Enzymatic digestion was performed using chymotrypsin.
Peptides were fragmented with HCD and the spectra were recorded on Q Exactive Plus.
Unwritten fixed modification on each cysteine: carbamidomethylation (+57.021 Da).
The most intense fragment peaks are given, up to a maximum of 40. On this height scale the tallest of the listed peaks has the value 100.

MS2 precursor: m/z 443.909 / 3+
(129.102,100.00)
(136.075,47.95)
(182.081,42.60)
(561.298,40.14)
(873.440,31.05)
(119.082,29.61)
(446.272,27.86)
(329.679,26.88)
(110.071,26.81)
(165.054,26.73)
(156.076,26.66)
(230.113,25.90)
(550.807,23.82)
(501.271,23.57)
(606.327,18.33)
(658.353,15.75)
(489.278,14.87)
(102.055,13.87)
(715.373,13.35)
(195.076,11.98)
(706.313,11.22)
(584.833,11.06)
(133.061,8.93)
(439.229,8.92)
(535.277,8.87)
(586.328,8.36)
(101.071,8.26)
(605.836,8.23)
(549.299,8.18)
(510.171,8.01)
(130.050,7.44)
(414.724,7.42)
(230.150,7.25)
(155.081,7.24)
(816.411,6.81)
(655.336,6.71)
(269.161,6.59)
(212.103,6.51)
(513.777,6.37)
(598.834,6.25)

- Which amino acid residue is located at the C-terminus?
  T, threonine.

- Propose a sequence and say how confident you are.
  TQVKGTGPDGRIT, probability 0.99

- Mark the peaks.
  101.071 -> immonium Q; 102.055 -> y1-H2O; 212.103 -> b2-H2O; 230.113 -> b2; 329.679 -> y6^2+; 446.272 -> y4; 501.271 -> y10^2+; 550.807 -> y11^2+; 561.298 -> y5; 605.836 -> b12^2+; 606.327 -> y12-NH3^2+; 655.336 -> b7-NH3; 658.353 -> y6; 715.373 -> y7; 873.440 -> y9

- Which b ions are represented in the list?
  b2 and b12.

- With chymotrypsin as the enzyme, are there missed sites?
  Missed cleavages: none.

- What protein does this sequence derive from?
  Dihydrolipoyllysine-residue acetyltransferase component of pyruvate dehydrogenase complex, mitochondrial (DLAT, P10515), residues 373 to 385.

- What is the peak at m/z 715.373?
  mz=715.373; ion=y7; description=the last 7 residues (GPDGRIT), charge 1+